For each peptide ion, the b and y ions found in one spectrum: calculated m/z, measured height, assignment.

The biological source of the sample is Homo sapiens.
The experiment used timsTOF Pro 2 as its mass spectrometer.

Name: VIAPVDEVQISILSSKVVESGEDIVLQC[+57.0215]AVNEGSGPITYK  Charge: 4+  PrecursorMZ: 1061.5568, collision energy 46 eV
310.176: 17 y2
411.224: 79 y3
533.264: 96 y10(2+)
582.798: 59 y11(2+)
621.361: 63 y5
678.382: 76 y6
762.362: 53 y14(2+)
765.414: 74 y7
818.904: 31 y15(2+)
822.436: 86 y8
823.456: 41 b8
840.483: 16 b16(2+)
939.551: 56 b18(2+)
951.478: 83 y9
982.493: 37 y18(2+)
1065.521: 30 y10
1140.620: 36 b22(2+)
1164.589: 16 y11
1198.134: 100 b23(2+)
1235.627: 36 y12
1254.676: 14 b24(2+)
1304.210: 14 b25(2+)
1360.752: 33 b26(2+)
1395.657: 14 y13

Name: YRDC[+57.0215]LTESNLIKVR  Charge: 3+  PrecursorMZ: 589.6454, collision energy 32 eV
274.187: 52 y2
371.750: 62 y6(2+)
402.282: 100 y3
405.184: 32 b6(2+)
435.199: 81 b3
515.366: 80 y4
530.311: 31 y9(2+)
595.229: 13 b4
628.450: 57 y5
708.313: 13 b5
742.493: 27 y6
802.433: 48 y13(2+)
809.361: 42 b6
829.525: 32 y7
938.404: 15 b7
958.568: 35 y8
1059.616: 13 y9
1139.479: 74 b9
1252.563: 38 b10

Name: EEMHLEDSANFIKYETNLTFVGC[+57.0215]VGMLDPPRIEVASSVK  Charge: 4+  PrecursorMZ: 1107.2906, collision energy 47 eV
527.192: 100 b4
591.846: 80 y11(2+)
652.267: 34 b11(2+)
918.909: 85 b15(2+)
929.482: 46 y17(2+)
1007.527: 52 y19(2+)
1082.996: 17 b18(2+)
1182.684: 48 y11
1245.148: 18 y23(2+)
1303.526: 75 b11
1360.193: 20 y25(2+)

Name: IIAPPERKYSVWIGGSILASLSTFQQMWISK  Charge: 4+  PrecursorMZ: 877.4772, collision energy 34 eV
234.145: 22 y2
298.213: 59 b3
347.229: 87 y3
396.707: 48 y6(2+)
460.737: 47 y7(2+)
533.308: 100 y4
534.271: 50 y8(2+)
584.795: 27 y9(2+)
628.311: 51 y10(2+)
664.349: 67 y5
777.462: 55 b7
792.407: 72 y6
834.467: 12 b15(2+)
877.983: 55 b16(2+)
920.466: 83 y7
920.487: 42 y16(2+)
934.525: 33 b17(2+)
991.067: 83 b18(2+)
1026.586: 93 b19(2+)
1067.534: 40 y8
1070.102: 59 b20(2+)
1126.644: 24 b21(2+)
1168.582: 54 y9
1170.160: 35 b22(2+)
1220.684: 27 b23(2+)
1254.720: 11 b11
1255.614: 76 y10
1294.218: 35 b24(2+)
1358.247: 79 b25(2+)
1422.276: 10 b26(2+)
1455.730: 10 y12
1487.797: 22 b27(2+)
1553.884: 29 b13

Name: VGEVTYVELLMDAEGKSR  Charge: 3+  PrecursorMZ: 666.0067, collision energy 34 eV
286.140: 60 b3
390.246: 40 y3
447.211: 30 y8(2+)
447.267: 35 y4
560.295: 100 y10(2+)
576.310: 37 y5
624.816: 25 y11(2+)
647.347: 47 y6
649.319: 8 b6
674.350: 40 y12(2+)
755.882: 46 y13(2+)
762.374: 37 y7
806.406: 24 y14(2+)
893.415: 18 y8
920.461: 8 y16(2+)
948.972: 20 y17(2+)
990.514: 16 b9
1006.499: 34 y9
1119.583: 22 y10
1248.625: 43 y11
1347.694: 16 y12
1349.666: 31 b12
1611.805: 7 y14